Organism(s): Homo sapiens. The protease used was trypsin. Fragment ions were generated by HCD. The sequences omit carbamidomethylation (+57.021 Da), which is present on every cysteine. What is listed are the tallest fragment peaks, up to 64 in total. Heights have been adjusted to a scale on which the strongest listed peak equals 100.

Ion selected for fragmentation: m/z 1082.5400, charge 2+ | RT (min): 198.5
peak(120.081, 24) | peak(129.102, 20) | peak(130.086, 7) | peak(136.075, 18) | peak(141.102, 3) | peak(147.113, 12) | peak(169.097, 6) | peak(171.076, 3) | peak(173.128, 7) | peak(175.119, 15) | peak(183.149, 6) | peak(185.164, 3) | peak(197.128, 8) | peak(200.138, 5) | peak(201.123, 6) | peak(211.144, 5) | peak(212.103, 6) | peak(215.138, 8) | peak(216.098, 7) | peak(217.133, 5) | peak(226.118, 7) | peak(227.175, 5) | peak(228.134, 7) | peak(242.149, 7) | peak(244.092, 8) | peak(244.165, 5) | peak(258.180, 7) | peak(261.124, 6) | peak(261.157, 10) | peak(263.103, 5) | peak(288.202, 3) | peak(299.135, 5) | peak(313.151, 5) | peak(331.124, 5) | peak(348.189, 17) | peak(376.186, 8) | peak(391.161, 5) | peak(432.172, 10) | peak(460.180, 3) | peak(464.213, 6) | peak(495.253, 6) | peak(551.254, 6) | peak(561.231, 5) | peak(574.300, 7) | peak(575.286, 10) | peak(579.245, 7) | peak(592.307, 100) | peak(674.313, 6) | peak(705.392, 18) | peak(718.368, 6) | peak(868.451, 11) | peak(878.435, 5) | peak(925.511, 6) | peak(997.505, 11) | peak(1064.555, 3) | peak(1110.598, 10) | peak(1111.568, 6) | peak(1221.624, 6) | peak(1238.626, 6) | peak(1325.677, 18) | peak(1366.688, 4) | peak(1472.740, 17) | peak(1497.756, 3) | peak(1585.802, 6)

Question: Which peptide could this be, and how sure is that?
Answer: TSQDFLFSQLQ(deam)YLPFSNK [90%]

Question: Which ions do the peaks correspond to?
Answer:
m/z 147.11: y1+
m/z 261.16: y2+
m/z 348.19: y3+
m/z 495.25: y4+
m/z 592.31: y5+
m/z 705.39: y6+
m/z 868.45: y7+
m/z 997.51: y8+
m/z 1110.60: y9+
m/z 1238.63: y10+
m/z 1325.68: y11+
m/z 1472.74: y12+
m/z 1585.80: y13+
m/z 432.17: b4+
m/z 579.25: b5+
m/z 129.10: y1-H2O+
m/z 130.09: y1-NH3+
m/z 574.30: y5-H2O+
m/z 575.29: y5-NH3+
m/z 1221.62: y10-NH3+
m/z 171.08: b2-H2O+
m/z 299.14: b3-H2O+
m/z 561.23: b5-H2O+
m/z 674.31: b6-H2O+
m/z 183.15: internal LP-CO
m/z 211.14: internal LP
m/z 216.10: internal SQ
m/z 242.15: internal QL
m/z 244.09: internal QD
m/z 263.10: internal DF
m/z 331.12: internal SQD
m/z 376.19: internal DFL
m/z 391.16: internal QDF
m/z 120.08: immonium F
m/z 136.08: immonium Y

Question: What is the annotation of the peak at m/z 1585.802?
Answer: The ion observed at m/z 1585.802 is y13+. It represents the last 13 residues (LFSQLQYLPFSNK), charge 1+.

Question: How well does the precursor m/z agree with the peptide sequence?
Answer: The expected m/z is 1082.5335, making the error +6.0 ppm.

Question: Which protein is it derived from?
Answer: Nuclear pore complex protein Nup205 (NUP205, Q92621), residues 1086 to 1103.